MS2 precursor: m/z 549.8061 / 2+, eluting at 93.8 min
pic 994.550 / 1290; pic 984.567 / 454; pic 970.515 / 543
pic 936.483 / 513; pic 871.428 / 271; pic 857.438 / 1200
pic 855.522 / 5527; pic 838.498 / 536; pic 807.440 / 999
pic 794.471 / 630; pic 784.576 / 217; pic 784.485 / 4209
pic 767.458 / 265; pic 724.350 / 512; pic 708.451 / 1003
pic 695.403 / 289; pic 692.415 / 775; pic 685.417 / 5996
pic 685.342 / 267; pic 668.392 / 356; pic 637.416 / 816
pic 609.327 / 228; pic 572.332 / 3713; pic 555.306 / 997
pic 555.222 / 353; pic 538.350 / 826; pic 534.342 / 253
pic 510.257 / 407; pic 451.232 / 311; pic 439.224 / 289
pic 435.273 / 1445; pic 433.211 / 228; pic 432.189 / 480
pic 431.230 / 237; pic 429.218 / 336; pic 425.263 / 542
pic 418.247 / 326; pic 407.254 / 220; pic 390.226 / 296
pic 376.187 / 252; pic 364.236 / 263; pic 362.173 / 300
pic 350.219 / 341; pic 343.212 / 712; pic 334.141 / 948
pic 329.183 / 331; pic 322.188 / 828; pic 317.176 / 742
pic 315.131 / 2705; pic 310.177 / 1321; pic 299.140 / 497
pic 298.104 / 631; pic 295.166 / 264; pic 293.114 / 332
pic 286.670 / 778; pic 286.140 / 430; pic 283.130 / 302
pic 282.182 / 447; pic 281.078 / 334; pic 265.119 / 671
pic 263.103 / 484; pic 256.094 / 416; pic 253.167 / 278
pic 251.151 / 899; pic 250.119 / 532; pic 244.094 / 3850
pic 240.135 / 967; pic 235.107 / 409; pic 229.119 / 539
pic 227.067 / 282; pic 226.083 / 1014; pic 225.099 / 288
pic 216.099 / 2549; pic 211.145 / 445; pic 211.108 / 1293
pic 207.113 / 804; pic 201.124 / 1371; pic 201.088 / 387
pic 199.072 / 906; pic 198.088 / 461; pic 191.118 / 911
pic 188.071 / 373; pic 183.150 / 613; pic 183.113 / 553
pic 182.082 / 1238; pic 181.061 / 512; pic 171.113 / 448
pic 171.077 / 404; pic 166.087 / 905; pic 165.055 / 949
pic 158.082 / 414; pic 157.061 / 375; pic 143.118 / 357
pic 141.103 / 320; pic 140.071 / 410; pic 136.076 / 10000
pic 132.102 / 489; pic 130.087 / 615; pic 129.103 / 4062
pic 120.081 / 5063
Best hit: NEAVLHLRF (0.99)
Formula: C50H79N15O13; Theoretical neutral mass: 1097.5982 Da; Bond coverage: 8 of 8; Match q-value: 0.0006
Labelled peaks: y1 (166.09) | y2 (322.19) | y3 (435.27) | y4 (572.33) | y4^2 (286.67) | y5 (685.42) | y5^2 (343.21) | y6 (784.49) | y7 (855.52) | y8 (984.57) | b2 (244.09) | b3 (315.13) | y3-NH3 (418.25) | y4-NH3 (555.31) | y5-NH3 (668.39) | y6-NH3 (767.46) | y7-NH3 (838.50) | b2-H2O (226.08) | b2-NH3 (227.07) | b3-NH3 (298.10) | b5-NH3 (510.26) | a2 (216.10) | internal-AV-CO (143.12) | internal-AV (171.11) | internal-EA (201.09) | internal-LH (251.15) | internal-VLH (350.22) | internal-LHL (364.24) | internal-HLR (407.25) | Imm-F (120.08)

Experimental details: Material from Homo sapiens was analysed. The peptides were analyzed without enzymatic digestion. MS/MS acquired on orbitrap.